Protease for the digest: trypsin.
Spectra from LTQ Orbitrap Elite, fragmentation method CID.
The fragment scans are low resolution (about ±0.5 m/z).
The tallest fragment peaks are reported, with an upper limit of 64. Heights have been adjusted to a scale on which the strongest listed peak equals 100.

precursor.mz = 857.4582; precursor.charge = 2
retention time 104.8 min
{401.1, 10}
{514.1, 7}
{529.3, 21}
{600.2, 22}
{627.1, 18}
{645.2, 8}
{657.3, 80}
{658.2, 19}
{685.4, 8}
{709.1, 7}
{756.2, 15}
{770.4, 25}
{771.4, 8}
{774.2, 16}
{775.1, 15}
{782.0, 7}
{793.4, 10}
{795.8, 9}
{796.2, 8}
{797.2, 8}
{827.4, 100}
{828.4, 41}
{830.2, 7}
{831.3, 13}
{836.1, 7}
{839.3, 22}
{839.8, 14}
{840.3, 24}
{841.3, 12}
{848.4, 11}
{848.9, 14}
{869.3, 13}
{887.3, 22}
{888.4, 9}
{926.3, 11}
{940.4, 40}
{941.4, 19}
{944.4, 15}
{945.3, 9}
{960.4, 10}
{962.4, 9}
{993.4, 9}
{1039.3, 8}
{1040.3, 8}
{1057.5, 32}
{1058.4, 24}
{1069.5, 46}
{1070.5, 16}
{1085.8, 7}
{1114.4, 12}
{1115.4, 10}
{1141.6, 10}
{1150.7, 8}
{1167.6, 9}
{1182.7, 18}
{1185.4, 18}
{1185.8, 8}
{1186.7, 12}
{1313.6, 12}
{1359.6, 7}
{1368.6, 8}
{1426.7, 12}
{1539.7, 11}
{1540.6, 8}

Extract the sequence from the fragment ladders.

A neutral mass of 1712.902 Da follows from the precursor at m/z 857.4582 with charge 2+.

y series, C-terminal residue first, counted from water plus a proton (19.018):
y? 401.1: +382.1 = unidentified residues
y? 529.3: +128.2 = K/Q
y? 600.2: +70.9 = A
y? 657.3: +57.1 = G
y? 770.4: +113.1 = L/I
y? 827.4: +57.0 = G
y? 940.4: +113.0 = L/I
y? 1069.5: +129.1 = E
y? 1182.7: +113.2 = L/I
y? 1368.6: +185.9 = W
Remaining mass between the last y ion and MH+: 345.3 = unidentified residues

The b ions, taken from the N-terminus, build up from a proton (1.007):
b? 645.2: +644.2 = unidentified residues
b? 774.2: +129.0 = E
b? 887.3: +113.1 = L/I
b? 944.4: +57.1 = G
b? 1057.5: +113.1 = L/I
b? 1114.4: +56.9 = G
b? 1185.4: +71.0 = A
b? 1313.6: +128.2 = K/Q
b? 1426.7: +113.1 = L/I
b? 1539.7: +113.0 = L/I
Last b ion to MH+ minus water: 156.2 = R

Result: (345.3 Da)WLELGLGA(K/Q)LLR, incomplete where a mass is shown. Each L may be isoleucine.

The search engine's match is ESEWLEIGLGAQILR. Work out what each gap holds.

345.3 Da is ESE, whose residues add up to 345.117.
The whole peptide comes to 1712.910 Da, against 1712.902 measured.

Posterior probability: 0.99
Assignments:
* 401.1 = y3
* 529.3 = y4
* 600.2 = y5
* 657.3 = y6
* 770.4 = y7
* 827.4 = y8
* 940.4 = y9
* 1069.5 = y10
* 1182.7 = y11
* 1368.6 = y12
* 645.2 = b5
* 774.2 = b6
* 887.3 = b7
* 944.4 = b8
* 1057.5 = b9
* 1114.4 = b10
* 1185.4 = b11
* 1313.6 = b12
* 1426.7 = b13
* 1539.7 = b14
* 514.1 = b4-18
* 627.1 = b5-18
* 756.2 = b6-18
* 869.3 = b7-18
* 926.3 = b8-18
* 1039.3 = b9-18
* 848.4 = precursor-18^2
* 658.2 = y6+i
* 771.4 = y7+i
* 828.4 = y8+i
* 888.4 = b7+i
* 941.4 = y9+i
* 945.3 = b8+i
* 1058.4 = b9+i
* 1070.5 = y10+i
* 1115.4 = b10+i
* 1540.6 = b14+i